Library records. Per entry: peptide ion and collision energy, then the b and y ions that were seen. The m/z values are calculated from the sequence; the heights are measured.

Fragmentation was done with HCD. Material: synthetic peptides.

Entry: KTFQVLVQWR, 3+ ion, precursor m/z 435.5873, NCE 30
175.119:0.28 y1
245.132:0.02 y3++
253.142:0.07 b4++
302.676:0.01 b5++
361.198:0.18 y2
489.257:0.59 y3
505.277:0.23 b4
588.325:1.00 y4
604.345:0.48 b5
701.409:0.32 y5
717.429:0.15 b6
800.478:0.02 y6

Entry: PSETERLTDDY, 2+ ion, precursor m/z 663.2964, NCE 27
182.081:0.17 y1
185.092:0.25 b2
297.108:0.15 y2
314.135:0.11 b3
407.209:0.02 b7++
412.135:0.05 y3
415.182:0.05 b4
457.733:0.08 b8++
513.183:0.05 y4
515.246:0.31 b9++
544.225:0.03 b5
572.759:1.00 b10++
614.770:0.01 y10++
626.267:0.03 y5
700.326:0.07 b6
782.368:0.08 y6
813.410:0.08 b7
911.411:0.08 y7
914.458:0.09 b8
1012.458:0.22 y8
1029.485:0.10 b9
1141.501:0.28 y9
1144.512:0.11 b10
1228.533:0.48 y10

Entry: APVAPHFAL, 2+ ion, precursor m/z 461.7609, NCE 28
132.102:0.10 y1
169.097:0.40 b2
203.139:0.09 y2
268.166:0.18 b3
287.161:0.11 b6++
339.203:0.08 b4
350.207:0.04 y3
360.695:0.44 b7++
396.214:0.09 b8++
426.242:1.00 y8++
487.266:0.20 y4
573.314:0.10 b6
584.319:0.53 y5
655.356:0.45 y6
720.383:0.07 b7
754.425:0.43 y7
791.420:0.03 b8
851.477:0.10 y8